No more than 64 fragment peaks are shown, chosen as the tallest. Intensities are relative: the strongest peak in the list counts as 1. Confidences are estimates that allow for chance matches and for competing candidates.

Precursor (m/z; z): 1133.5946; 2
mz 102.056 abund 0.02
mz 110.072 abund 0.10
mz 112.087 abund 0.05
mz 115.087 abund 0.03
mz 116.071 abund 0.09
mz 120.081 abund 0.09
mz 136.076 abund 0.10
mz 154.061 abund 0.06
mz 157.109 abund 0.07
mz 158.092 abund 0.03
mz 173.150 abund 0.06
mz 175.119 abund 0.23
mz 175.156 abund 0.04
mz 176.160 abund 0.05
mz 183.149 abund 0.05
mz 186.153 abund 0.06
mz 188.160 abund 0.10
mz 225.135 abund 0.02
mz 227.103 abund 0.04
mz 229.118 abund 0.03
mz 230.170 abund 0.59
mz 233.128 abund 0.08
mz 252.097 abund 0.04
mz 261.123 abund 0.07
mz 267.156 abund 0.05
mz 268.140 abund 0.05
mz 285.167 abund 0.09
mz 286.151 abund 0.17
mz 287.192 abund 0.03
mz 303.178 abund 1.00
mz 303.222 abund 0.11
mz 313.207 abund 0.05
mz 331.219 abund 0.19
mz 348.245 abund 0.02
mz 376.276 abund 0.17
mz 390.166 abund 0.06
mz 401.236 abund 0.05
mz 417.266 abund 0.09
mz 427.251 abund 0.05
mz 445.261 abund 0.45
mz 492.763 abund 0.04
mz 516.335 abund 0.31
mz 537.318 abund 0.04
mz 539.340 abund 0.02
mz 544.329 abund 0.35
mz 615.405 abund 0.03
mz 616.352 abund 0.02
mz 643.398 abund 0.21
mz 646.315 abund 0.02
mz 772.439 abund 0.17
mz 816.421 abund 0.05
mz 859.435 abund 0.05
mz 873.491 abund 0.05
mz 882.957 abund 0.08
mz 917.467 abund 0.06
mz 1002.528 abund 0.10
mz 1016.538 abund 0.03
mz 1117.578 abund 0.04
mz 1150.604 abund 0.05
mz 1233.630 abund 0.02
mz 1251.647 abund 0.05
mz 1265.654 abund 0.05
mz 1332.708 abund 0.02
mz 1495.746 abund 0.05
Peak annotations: y1 +R = 175.119; y2 +Q = 303.178; y5 +VED = 646.315; y7 +GL = 816.421; y8 +T = 917.467; y9 +V = 1016.538; y10 +T = 1117.578; b1 +[+229.1629]-T = 331.219; b2 +N = 445.261; b3 +V = 544.329; b4 +V = 643.398; b5 +E = 772.439; b6 +T = 873.491; b7 +E = 1002.528; y1-H2O = 157.109; y1-NH3 = 158.092; y2-H2O = 285.167; y2-NH3 = 286.151; b2-H2O = 427.251; b9-NH3 = 1233.630; a1 = 303.222; a2 = 417.266; a3 = 516.335; a4 = 615.405; int(VE) = 229.118; Imm-E = 102.056; Imm-R-NH3 = 112.087; Imm-F = 120.081; whole tag = 230.170
Interpretation: [+229.1629]-TNVVETEFTVTGLVEDQR
Match confidence: 99%
Other contenders: none close
Modified residues: a TMT 6/10/11-plex tag on the N-terminus; Elemental formula: C95[13C]4H161N24[15N]O35; Calculated monoisotopic mass: 2265.1691 Da; Intensity explained: 71%; Termini: one end was not made by the enzyme; Residues whose order the peaks leave open: G12-L13, V14-D16

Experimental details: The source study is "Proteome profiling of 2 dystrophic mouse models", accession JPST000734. The sample is from Mus musculus. The sample: strain: C57BL/6 background; material: tibialis anterior muscle; health: mixed: healthy and Duchenne muscular dystrophy models; time: 80 weeks of age; multiplexed genotypes: wild type, mdx, mdx52 (3 mice each); fraction: IEF fraction 18. Proteolytic enzyme: trypsin. MS2 spectra: HCD, acquired on Q Exactive.